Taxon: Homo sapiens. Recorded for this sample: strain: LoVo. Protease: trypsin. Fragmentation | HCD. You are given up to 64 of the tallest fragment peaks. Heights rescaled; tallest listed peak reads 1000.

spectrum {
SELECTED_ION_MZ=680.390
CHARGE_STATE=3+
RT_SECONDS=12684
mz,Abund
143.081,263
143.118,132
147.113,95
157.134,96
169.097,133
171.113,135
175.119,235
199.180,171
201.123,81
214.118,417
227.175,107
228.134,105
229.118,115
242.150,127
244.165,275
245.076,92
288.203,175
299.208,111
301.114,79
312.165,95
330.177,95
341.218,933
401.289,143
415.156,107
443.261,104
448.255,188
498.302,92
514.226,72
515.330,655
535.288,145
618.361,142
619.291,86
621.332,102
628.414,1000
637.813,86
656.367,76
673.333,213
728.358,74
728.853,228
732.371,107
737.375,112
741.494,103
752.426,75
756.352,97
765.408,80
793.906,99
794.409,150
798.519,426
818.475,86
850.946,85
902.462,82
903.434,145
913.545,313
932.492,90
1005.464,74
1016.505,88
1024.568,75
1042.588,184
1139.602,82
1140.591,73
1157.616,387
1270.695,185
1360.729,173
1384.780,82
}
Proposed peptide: AAALGTK[+43.0058]IIDEDGLLNLIR
Probability: 90%
Alternatives: [+43.0058]-AAALGTKIIDEDGLLNLIR, probability 10%
The peaks do not settle the modification site.
PTMs: carbamylation on K7; Formula: C89H155N25O29; Theoretical neutral mass: 2038.1423 Da; Residues whose order the peaks leave open: L4-K7
Peak annotations (top candidate):
  143.081 b2
  143.118 internal-LG-CO
  171.113 internal-LG
  175.119 y1
  199.180 internal-II-CO
  201.123 internal-ID-CO
  214.118 b3
  227.175 internal-II
  228.134 internal-LN
  229.118 internal-ID
  242.150 internal-ALG
  245.076 internal-DE
  288.203 y2
  312.165 internal-GTK[+43.0058]-H2O
  330.177 internal-GTK[+43.0058]
  341.218 internal-LLN
  401.289 y3
  443.261 internal-LGTK[+43.0058]
  498.302 y4-NH3
  515.330 y4
  628.414 y5
  656.367 b7
  741.494 y6
  752.426 b8-NH3
  798.519 y7
  913.545 y8
  1024.568 y9-H2O
  1042.588 y9
  1139.602 y10-H2O
  1140.591 y10-NH3
  1157.616 y10
  1270.695 y11